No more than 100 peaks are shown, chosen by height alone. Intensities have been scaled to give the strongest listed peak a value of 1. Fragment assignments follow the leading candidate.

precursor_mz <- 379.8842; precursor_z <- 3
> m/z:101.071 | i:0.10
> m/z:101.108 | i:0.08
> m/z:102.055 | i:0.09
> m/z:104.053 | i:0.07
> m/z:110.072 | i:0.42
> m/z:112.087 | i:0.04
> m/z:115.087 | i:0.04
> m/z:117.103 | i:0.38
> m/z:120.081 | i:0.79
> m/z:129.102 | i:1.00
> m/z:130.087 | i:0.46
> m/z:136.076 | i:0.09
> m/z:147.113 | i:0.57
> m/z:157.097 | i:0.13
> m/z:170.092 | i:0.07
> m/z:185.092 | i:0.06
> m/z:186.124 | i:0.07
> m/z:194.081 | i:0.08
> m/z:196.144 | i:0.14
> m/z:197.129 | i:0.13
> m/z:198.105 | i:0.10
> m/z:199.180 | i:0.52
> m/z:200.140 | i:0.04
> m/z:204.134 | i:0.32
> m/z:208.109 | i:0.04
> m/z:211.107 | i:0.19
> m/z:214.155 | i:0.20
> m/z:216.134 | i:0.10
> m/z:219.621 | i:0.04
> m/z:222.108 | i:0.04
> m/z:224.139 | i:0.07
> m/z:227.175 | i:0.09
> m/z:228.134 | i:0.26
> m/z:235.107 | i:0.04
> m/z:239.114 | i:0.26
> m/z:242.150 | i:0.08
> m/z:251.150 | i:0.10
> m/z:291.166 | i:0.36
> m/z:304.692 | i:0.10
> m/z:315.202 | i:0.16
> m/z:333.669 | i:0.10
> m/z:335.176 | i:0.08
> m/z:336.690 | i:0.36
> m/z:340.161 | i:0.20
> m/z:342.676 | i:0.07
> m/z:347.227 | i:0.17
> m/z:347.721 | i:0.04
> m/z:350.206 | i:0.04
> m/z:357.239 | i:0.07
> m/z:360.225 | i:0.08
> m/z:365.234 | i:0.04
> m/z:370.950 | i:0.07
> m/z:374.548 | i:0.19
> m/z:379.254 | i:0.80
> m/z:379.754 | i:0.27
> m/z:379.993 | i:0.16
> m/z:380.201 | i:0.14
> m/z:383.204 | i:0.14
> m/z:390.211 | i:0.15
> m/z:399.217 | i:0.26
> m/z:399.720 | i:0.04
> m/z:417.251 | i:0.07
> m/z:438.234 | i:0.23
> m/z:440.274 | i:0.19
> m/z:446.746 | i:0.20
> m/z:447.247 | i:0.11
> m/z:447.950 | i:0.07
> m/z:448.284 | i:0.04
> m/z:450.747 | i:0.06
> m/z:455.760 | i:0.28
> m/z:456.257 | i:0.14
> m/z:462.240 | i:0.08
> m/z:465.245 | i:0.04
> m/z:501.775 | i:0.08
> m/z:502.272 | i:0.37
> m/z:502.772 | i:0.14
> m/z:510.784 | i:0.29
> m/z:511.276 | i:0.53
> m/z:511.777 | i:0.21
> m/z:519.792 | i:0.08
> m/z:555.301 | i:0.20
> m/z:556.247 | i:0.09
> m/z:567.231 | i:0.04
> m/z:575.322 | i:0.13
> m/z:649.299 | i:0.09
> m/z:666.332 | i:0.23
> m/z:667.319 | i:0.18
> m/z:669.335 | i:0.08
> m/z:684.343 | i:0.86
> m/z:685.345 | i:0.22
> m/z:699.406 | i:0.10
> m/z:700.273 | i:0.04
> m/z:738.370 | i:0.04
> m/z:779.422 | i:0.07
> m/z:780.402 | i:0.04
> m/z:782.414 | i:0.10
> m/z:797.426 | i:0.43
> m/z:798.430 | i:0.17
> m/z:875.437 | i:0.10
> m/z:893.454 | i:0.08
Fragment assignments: y1-H2O (129.10), y5 (684.34), y1 (147.11), y8-NH3++ (511.28), y1-NH3 (130.09), y6 (797.43), imm. H (110.07), y8-H2O++ (510.78), y7++ (455.76), b2 (228.13), y6++ (399.22), y5-H2O (666.33), y5 isotope (685.35), y8-NH3++ isotope (511.78), y4 (555.30), b2-NH3 (211.11), y3 (440.27), y5-NH3 (667.32), y6 isotope (798.43), y6-H2O++ (390.21), imm. Q (101.07), y5-H2O++ (333.67), imm. E (102.06), imm. K (101.11), y8++ (519.79), y5++ (342.68), y6-H2O (779.42), y6++ isotope (399.72), a2 (200.14), y6-NH3 (780.40), imm. R-NH3 (112.09)
Best hit: VQLIEDRHK
Probability correct: 0.99
Modifications: none
Precursor mass error: +0.5 ppm
Explained intensity: 44%
Bond coverage: 7 of 8
Protein match: Spectrin beta chain, erythrocytic (Sptb, P15508)
Neutral mass: 1136.631 Da
Further peaks fit a co-eluting peptide: THTMGGDFSGK [z=3] - y2 (204.13), b2 (239.11), y3 (291.17), b3 (340.16), y4 (438.23), b7 (700.27)

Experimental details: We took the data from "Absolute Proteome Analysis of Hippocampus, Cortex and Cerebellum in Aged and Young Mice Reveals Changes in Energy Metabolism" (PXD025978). The sample is from Mus musculus. Enzyme used for proteolysis: trypsin. Which instrument and fragmentation? Q Exactive HF and HCD.